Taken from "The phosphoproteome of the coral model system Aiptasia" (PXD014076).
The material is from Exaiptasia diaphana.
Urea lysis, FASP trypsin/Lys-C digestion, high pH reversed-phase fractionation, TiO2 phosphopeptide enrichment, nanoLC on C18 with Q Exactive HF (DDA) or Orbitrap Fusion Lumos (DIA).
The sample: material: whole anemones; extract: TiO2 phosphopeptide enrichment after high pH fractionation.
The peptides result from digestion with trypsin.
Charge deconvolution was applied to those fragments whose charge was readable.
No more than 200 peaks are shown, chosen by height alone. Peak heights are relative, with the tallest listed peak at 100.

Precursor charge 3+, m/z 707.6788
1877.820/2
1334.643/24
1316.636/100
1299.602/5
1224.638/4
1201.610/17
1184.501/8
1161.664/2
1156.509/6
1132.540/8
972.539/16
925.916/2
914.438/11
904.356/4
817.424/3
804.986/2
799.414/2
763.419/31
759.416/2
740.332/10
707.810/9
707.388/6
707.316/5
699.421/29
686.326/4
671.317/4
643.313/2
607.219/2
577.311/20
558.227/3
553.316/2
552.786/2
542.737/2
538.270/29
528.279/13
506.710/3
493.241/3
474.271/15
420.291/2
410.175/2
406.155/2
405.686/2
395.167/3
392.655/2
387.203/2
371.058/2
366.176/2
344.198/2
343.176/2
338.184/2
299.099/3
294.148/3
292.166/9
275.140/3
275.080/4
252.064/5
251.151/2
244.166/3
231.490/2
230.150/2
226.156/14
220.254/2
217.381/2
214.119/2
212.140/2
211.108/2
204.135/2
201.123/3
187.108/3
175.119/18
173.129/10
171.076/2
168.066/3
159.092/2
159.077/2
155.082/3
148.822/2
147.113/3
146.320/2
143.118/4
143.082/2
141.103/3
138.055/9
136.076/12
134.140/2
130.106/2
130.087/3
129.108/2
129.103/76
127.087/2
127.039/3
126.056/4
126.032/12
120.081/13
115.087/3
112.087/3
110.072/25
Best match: KYS(ph)TSHLDAFKPKPFM(ox)K [uncertain, 40%]; alternatively KYSTS(ph)HLDAFKPKPFM(ox)K [uncertain, 40%]; alternatively KYST(ph)SHLDAFKPKPFM(ox)K [outside chance, 15%]
Too few site-determining ions to place the modification firmly.
Annotation, taking the likeliest candidate: immonium H (110.072) | immonium F (120.081) | y1-H2O (129.103) | y1-NH3 (130.087) | y1-H2O iso1 (130.106) | immonium Y (136.076) | y1 (147.113) | y2-CH4SO (230.150) | b2-NH3 (275.140) | b2 (292.166) | y2 (294.148) | internal SHL (338.184) | internal HLD (366.176) | b6^2 (392.655) | y4-CH4SO (474.271) | b9-H3PO4^2 (493.241) | b8^2 (506.710) | y4 (538.270) | b6-H3PO4 (686.326) | y6-CH4SO (699.421) | y6 (763.419) | b7-H3PO4 (799.414) | b15^2 (914.438) | b10-H3PO4 (1132.540) | y10 (1224.638)